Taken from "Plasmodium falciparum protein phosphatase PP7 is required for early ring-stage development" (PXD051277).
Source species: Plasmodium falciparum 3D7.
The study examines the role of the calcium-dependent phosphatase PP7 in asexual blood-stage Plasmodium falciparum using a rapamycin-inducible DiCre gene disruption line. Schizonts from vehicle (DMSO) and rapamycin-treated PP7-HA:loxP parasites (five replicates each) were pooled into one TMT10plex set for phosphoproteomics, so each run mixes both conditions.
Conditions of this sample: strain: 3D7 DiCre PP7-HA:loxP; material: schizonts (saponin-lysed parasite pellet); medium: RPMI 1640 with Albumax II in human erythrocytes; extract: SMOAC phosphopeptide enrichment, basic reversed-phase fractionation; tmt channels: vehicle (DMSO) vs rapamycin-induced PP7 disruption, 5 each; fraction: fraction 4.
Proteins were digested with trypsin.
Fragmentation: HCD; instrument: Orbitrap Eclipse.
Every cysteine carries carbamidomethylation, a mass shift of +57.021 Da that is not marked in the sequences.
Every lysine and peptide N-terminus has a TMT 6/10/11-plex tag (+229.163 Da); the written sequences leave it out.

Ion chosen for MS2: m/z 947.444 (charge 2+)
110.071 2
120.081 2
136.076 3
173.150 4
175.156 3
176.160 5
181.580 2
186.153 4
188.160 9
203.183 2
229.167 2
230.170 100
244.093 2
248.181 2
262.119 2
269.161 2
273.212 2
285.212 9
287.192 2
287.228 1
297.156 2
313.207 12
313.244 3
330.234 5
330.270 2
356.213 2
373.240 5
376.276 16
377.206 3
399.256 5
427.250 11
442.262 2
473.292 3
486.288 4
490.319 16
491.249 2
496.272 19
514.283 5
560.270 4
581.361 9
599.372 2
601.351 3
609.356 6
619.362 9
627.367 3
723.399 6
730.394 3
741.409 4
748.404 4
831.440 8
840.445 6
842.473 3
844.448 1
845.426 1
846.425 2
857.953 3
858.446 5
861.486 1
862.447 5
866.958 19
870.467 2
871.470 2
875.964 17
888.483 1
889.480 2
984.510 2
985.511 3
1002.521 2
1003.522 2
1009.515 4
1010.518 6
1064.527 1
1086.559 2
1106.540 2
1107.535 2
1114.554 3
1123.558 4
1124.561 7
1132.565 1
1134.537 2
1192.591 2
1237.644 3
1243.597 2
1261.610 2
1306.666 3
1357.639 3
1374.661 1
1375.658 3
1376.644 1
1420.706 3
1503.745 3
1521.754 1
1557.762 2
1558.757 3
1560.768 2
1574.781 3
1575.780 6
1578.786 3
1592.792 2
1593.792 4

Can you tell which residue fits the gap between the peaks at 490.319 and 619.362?
Here the gap is 129.043, a match for glutamate (E) with its residue mass of 129.043.

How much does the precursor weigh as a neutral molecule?
By the relation M = (m/z − 1.00728) × 2, M is 1892.873 Da.

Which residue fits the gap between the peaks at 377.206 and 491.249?
The distance between the peaks is 114.043, which fits the residue mass of asparagine (N), 114.043.

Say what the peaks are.
120.081 -> immonium F, 230.170 -> tag ion, 376.276 -> y1, 377.206 -> b1, 427.250 -> b2-CH4SO, 473.292 -> y2-NH3, 490.319 -> y2, 491.249 -> b2, 560.270 -> b3-H3PO4, 601.351 -> y3-H2O, 619.362 -> y3, 730.394 -> y4-H2O, 748.404 -> y4, 845.426 -> y5-NH3, 862.447 -> y5, 1009.515 -> y6, 1106.540 -> y7-NH3, 1107.535 -> y7-NH3 iso1, 1123.558 -> y7

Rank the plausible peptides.
M(ox)NS(ph)INFNEENK
Estimated confidence: 99%

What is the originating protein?
histone acetyltransferase (PF3D7_0823300, Q8IB67), residues 408 to 418.